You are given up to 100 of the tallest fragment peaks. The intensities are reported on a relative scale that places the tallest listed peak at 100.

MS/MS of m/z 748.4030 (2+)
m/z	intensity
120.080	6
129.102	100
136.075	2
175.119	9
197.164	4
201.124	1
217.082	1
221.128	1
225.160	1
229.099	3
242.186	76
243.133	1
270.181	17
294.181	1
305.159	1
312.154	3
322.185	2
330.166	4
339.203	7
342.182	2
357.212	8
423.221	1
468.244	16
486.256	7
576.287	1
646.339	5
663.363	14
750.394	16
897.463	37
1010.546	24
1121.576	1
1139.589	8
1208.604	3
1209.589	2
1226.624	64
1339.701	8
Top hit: (+57.02)-VLSEIFSPMLFR (80%); else none of these (20%)
Fragment annotation:
129.10,a1
242.19,a2
1226.62,y10
897.46,y7
1010.55,y8
270.18,b2
750.39,y6
468.24,b4-H2O
663.36,y5
175.12,y1
1339.70,y11
1139.59,y9
357.21,b3
486.26,b4
339.20,b3-H2O
120.08,immonium F
646.34,y5-NH3
330.17,int LSE
1208.60,y10-H2O
312.15,int LSE-H2O
229.10,int PM
342.18,int PML
322.19,y2
1209.59,y10-NH3
1121.58,y9-H2O
305.16,y2-NH3
217.08,int SE
201.12,int LS
243.13,int EI

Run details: The biological material was derived from Homo sapiens. The study examines how NLRP6 regulates PTEN stability through autophagic degradation of p85α. NLRP6-neighbouring proteins were identified by APEX2 proximity labelling with streptavidin enrichment. Ubiquitination of p85α was detected by anti-Flag immunoprecipitation of Flag-tagged p85α followed by GeLC-MS/MS. The single run provided is the p85α ubiquitination analysis. Experimental condition: treatment: Flag-p85α plasmid transfection; extract: anti-Flag immunoprecipitation, SDS-PAGE in-gel digest. The protein sample was treated with trypsin for digestion. For these measurements the instrument was Q Exactive and fragmentation was done by HCD.